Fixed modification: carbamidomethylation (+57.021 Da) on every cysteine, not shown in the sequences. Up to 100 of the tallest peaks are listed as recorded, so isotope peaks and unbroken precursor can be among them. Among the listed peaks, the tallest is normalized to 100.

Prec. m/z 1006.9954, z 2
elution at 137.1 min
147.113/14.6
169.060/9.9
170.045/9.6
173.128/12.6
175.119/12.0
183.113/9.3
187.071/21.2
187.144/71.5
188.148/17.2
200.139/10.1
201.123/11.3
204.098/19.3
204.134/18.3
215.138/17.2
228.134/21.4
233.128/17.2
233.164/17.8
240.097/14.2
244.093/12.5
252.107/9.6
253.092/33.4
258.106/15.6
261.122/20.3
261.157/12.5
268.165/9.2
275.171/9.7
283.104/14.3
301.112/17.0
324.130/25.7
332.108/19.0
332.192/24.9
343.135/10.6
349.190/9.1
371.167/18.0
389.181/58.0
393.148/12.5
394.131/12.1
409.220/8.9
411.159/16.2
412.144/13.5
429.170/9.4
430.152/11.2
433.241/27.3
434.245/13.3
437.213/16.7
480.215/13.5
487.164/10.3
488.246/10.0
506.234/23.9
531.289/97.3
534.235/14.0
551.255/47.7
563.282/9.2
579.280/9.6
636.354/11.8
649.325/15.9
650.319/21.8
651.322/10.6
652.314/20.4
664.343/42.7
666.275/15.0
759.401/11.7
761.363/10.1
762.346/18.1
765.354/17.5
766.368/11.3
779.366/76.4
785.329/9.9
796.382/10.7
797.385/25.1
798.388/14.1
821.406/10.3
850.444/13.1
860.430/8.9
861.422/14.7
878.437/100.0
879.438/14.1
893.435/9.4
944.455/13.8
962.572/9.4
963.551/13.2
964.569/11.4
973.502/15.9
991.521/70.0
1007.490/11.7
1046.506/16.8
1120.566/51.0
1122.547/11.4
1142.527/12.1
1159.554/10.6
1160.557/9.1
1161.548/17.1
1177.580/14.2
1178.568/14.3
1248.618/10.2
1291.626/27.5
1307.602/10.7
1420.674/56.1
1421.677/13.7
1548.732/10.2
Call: DHASIQIQFVDLDPTTGR
Posterior probability: 90%
Modified residues: none
Molecular formula: C87H137N25O30
Theoretical neutral mass: 2011.9963 Da
Mass error: -10.0 ppm
Bonds covered: 10 of 17
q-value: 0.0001
Protein: 40S ribosomal protein S21 (G4VQS2)
Observed mass: 2011.976 Da
Residues the ladder does not order: D1-H2, I5-Q6, V10-D11, L12-D13, P14-G17
Peak annotations: 175.119 -> y(1), 253.092 -> b(2), 324.130 -> b(3), 393.148 -> b(4)-H2O, 411.159 -> b(4), 506.234 -> b(5)-H2O, 531.289 -> y(5), 652.314 -> b(6), 759.401 -> y(7), 893.435 -> b(8), 973.502 -> y(9), 1120.566 -> y(10), 1122.547 -> b(10)-NH3, 1248.618 -> y(11)

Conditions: The biological source of the sample is Schistosoma mansoni. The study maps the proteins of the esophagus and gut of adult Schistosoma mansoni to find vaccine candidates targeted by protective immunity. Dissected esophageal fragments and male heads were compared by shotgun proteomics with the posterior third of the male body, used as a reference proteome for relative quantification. Sample conditions: material: male head; time: adult, 45 days after mouse infection; sex: male. Cleavage enzyme: trypsin.